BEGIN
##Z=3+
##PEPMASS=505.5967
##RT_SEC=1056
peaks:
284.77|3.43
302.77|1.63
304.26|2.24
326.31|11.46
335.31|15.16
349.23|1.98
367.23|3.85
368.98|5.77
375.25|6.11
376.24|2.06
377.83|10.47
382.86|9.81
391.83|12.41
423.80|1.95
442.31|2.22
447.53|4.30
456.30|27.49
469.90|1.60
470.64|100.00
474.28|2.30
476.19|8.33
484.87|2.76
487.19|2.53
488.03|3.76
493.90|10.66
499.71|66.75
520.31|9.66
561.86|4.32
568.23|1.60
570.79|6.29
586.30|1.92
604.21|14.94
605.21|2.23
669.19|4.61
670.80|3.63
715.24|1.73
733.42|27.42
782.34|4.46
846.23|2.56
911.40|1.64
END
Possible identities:
* (tmt)-HSNTLEQTAER (confidence 99%)
Modifications: a TMT 6/10/11-plex tag on the N-terminus; Calculated monoisotopic mass: 1513.7688 Da; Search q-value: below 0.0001; Organism: Mus musculus; Residues the ladder does not order: H1-N3
Matched peaks: 284.77 is b(3)^2+ | 304.26 is y(2) | 326.31 is b(4)-H2O^2+ | 335.31 is b(4)^2+ | 375.25 is y(3) | 376.24 is y(3) isotope | 382.86 is b(5)-H2O^2+ | 391.83 is b(5)^2+ | 456.30 is b(6)^2+ | 474.28 is y(8)^2+ | 476.19 is y(4) | 499.71 is p-H2O^3+ | 520.31 is b(7)^2+ | 561.86 is b(8)-H2O^2+ | 568.23 is b(3) | 570.79 is b(8)^2+ | 604.21 is y(5) | 605.21 is y(5) isotope | 669.19 is b(4) | 670.80 is b(10)^2+ | 733.42 is y(6) | 782.34 is b(5) | 846.23 is y(7) | 911.40 is b(6)

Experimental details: Sample organism: Mus musculus. The proteins underwent trypsin digestion. Fragmentation was carried out by CID. Expect fragment mass errors of up to 0.5 m/z.